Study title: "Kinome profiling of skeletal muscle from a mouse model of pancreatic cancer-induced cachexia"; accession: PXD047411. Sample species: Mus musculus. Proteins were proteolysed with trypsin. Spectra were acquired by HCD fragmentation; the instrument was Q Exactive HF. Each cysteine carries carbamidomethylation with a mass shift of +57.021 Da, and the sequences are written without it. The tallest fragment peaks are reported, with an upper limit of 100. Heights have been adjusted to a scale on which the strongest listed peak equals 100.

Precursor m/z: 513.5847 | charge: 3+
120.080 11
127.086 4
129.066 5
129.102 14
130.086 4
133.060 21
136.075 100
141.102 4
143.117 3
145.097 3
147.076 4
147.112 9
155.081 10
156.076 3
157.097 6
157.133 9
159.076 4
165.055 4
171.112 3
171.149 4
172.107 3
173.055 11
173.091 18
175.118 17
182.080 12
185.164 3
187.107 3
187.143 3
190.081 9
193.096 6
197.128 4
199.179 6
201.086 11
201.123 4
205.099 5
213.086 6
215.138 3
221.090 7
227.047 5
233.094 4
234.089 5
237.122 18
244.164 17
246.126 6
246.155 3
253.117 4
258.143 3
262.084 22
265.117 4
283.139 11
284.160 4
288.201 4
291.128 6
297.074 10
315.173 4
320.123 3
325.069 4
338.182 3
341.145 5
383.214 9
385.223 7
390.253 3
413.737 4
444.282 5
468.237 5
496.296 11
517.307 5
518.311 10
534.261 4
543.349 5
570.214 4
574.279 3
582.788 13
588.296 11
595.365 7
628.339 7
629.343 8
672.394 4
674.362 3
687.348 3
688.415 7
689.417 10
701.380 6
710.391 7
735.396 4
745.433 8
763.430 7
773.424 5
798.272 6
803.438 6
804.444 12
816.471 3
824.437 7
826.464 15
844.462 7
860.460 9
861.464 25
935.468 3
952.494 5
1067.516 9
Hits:
* TCLPDQNDVIHAR | 0.99
Modified residues: only the fixed ones
Elemental formula: C63H103N21O22S
Monoisotopic mass: 1537.7307 Da
Error: +1.0 ppm
Matched intensity: 17%
Cleavages seen: 11 of 12
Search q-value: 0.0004
Organism: Mus musculus
Peak annotations:
175.118: y1
246.155: y2
383.214: y3
496.296: y4
595.365: y5
710.391: y6
824.437: y7
952.494: y8
1067.516: y9
534.261: y9++
582.788: y10++
262.084: b2
935.468: y8-NH3
468.237: y8-NH3++
574.279: y10-NH3++
234.089: a2